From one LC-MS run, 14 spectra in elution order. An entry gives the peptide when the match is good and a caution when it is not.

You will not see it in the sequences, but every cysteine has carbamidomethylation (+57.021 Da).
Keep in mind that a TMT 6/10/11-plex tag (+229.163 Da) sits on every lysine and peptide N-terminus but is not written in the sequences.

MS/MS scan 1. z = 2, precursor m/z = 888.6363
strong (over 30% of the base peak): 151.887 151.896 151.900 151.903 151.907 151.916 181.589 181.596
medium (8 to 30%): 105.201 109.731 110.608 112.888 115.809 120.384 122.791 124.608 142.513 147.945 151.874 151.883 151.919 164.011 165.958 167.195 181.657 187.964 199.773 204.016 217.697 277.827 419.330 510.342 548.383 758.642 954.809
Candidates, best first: unknown

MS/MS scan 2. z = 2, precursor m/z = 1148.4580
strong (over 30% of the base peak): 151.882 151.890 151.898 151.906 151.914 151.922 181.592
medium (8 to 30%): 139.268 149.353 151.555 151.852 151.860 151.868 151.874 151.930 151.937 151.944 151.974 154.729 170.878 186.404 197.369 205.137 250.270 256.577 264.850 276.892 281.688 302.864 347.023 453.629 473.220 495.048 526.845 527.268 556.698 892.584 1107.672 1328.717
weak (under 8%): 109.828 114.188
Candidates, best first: no peptide assigned

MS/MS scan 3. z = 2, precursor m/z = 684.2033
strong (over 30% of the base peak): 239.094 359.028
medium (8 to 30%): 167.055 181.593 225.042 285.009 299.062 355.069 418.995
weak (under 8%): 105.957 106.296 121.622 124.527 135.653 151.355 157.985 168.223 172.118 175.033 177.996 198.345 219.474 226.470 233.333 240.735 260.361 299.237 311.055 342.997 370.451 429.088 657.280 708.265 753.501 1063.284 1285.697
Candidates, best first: not identified

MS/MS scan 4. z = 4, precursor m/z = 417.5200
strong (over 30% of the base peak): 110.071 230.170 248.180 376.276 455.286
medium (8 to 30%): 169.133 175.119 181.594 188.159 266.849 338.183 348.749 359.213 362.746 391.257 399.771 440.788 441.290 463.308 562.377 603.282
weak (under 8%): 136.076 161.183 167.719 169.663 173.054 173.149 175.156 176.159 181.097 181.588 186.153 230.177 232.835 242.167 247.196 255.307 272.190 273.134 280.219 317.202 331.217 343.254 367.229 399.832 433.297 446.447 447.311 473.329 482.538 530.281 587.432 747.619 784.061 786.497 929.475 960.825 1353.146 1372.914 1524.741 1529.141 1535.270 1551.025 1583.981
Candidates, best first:
1. KHGQPVVSK 0.95
Fragment assignments: 110.071: H immonium; 230.170: whole tag; 242.167: b(2)+++; 362.746: b(2)++; 376.276: y(1); 391.257: b(3)++; 455.286: b(4)++; 463.308: y(2); 562.377: y(3); 587.432: b(1)

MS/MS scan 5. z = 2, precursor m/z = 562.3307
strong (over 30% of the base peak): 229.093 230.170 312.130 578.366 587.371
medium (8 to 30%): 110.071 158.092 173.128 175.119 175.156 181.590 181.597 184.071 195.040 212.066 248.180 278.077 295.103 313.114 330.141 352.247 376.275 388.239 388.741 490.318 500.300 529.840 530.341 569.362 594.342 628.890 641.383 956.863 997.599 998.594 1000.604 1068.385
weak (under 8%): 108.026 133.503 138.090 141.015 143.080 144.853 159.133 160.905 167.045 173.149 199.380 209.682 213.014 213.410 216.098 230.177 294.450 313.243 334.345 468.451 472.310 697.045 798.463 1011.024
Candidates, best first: unidentified

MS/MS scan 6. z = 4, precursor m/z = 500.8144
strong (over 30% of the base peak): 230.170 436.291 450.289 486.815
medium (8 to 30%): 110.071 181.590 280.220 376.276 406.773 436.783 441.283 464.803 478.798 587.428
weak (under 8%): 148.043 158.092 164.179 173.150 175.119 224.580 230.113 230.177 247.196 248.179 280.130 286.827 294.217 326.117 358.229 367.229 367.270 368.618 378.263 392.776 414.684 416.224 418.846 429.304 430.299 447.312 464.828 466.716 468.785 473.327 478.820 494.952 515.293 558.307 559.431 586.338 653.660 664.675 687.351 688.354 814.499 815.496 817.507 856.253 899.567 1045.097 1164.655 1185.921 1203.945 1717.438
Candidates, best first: no peptide assigned

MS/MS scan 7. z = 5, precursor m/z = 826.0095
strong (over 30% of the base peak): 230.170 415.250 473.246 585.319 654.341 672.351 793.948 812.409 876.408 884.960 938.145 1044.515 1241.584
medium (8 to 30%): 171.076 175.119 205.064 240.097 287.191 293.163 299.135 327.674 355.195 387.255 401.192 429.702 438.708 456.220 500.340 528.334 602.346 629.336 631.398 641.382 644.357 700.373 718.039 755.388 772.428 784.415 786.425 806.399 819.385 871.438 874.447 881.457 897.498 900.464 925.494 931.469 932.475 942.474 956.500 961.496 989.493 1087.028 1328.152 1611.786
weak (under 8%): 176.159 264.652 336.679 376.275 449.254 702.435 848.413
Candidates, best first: unidentified

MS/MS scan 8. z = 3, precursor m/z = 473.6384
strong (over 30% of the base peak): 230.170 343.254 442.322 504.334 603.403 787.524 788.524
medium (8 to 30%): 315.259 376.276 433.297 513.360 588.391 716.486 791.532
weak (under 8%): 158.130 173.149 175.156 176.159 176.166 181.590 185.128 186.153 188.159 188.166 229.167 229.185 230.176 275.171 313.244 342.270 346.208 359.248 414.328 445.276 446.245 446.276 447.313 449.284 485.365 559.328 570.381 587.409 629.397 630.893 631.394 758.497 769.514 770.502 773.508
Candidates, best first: unknown

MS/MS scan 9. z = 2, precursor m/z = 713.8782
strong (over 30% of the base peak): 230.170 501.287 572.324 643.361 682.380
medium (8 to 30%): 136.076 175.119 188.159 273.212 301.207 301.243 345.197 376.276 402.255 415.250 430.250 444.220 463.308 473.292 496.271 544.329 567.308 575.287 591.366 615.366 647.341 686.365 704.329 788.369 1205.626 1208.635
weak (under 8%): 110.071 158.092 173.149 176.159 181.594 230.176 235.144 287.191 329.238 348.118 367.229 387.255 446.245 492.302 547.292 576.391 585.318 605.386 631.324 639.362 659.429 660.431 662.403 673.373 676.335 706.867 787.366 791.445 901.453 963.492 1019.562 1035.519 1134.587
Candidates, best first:
1. DTEEM(ox)LSK 0.90
Fragment assignments: 230.170: whole tag; 345.197: b(1); 376.276: y(1); 446.245: b(2); 463.308: y(2); 547.292: a(3); 575.287: b(3); 576.391: y(3); 659.429: y(4)-CH4SO; 676.335: a(4); 704.329: b(4); 787.366: b(5)-CH4SO; 963.492: y(6)-H2O

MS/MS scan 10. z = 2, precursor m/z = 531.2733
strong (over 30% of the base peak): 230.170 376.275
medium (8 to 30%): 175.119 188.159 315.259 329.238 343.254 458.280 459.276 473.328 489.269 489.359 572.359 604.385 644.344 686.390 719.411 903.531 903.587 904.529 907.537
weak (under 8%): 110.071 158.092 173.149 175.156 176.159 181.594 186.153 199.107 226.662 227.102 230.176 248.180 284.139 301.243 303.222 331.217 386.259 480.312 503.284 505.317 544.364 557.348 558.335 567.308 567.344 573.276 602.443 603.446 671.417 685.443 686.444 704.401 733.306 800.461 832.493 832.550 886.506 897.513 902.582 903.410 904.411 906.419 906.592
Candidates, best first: not identified
A peptide near this m/z would explain some peaks: LHSQPELAAQLR [z=3] - 175.119: y(1); 480.312: b(2); 558.335: y(5); 567.344: b(3); 671.417: y(6); 800.461: y(7); 897.513: y(8)

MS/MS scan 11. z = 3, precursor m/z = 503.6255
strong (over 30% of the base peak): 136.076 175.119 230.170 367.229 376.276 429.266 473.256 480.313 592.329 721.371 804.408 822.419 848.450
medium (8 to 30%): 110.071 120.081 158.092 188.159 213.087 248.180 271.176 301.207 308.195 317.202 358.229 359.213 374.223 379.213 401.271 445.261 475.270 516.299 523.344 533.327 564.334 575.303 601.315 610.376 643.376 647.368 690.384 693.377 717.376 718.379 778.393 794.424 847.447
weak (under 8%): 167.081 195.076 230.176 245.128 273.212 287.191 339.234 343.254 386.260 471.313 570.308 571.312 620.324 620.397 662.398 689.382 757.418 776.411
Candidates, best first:
1. HLYNAASFK 0.95
Fragment assignments: 110.071: H immonium; 120.081: F immonium; 136.076: Y immonium; 230.170: whole tag; 339.234: a(1); 367.229: b(1); 376.276: y(1); 379.213: b(4)++; 480.313: b(2); 523.344: y(2); 610.376: y(3); 643.376: b(3); 757.418: b(4)

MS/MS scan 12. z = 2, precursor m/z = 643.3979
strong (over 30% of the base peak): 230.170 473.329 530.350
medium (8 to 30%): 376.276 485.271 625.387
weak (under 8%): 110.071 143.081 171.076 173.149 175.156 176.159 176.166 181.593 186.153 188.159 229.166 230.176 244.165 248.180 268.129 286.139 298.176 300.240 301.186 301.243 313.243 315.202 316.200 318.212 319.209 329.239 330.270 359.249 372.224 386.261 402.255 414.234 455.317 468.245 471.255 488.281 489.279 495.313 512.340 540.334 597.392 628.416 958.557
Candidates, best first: none found

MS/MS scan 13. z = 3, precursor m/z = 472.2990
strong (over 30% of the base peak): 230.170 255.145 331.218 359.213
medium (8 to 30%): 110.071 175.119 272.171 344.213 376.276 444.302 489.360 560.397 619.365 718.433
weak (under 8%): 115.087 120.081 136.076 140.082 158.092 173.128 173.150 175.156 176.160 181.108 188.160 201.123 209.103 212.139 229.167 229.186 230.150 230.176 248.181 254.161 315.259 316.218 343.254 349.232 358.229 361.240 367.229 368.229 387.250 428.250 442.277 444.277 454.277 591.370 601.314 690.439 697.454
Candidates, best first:
1. ELFVHAIK 0.85
Fragment assignments: 110.071: H immonium; 120.081: F immonium; 181.108: int HA-CO; 209.103: int HA; 230.170: whole tag; 331.218: a(1); 349.232: y(4)++; 359.213: b(1); 376.276: y(1); 428.250: b(5)++; 444.302: a(2); 489.360: y(2); 560.397: y(3); 591.370: a(3); 619.365: b(3); 690.439: a(4); 697.454: y(4); 718.433: b(4)

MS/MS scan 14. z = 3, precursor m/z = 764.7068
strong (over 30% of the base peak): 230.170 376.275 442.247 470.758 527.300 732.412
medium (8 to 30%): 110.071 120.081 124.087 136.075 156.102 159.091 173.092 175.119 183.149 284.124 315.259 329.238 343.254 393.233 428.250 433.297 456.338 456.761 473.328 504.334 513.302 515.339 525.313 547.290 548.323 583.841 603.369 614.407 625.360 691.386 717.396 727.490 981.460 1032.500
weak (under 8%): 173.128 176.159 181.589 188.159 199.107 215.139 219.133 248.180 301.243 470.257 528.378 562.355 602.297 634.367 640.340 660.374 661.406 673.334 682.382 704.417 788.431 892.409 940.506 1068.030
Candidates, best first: no peptide assigned

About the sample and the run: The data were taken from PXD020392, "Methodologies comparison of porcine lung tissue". The sample comes from Sus scrofa domesticus. Lung proteins extracted by boiling in SDS/NP-40 lysis buffer, BCA and in-gel quantitation, TMT 11-plex labelling, peptide fractionation, Orbitrap LC-MS with MS2, SPS-MS3 or RTS-MS3 acquisition. The peptides come from proteins digested with trypsin. The instrument in this experiment was Orbitrap Fusion Lumos; ions were fragmented by HCD.